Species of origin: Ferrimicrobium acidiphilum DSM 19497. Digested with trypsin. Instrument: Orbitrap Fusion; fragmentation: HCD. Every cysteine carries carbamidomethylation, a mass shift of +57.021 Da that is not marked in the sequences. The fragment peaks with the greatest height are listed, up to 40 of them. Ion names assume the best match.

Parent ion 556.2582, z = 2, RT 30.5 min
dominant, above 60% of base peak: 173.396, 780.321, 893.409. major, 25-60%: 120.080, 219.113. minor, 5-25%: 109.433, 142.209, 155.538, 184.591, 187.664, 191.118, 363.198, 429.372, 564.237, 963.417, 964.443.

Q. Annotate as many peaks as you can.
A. 780.32 y6 | 893.41 y7 +L | 964.44 y8 +A | 219.11 b2 +FA | 191.12 a2 | 120.08 Imm-F

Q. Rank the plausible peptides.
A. FALSEMEER [0.99]

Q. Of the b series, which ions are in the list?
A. b2.

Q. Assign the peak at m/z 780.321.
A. That's y6 at m/z 780.321, in other words the last 6 residues (SEMEER), charge 1+.

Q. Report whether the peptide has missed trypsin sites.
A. None.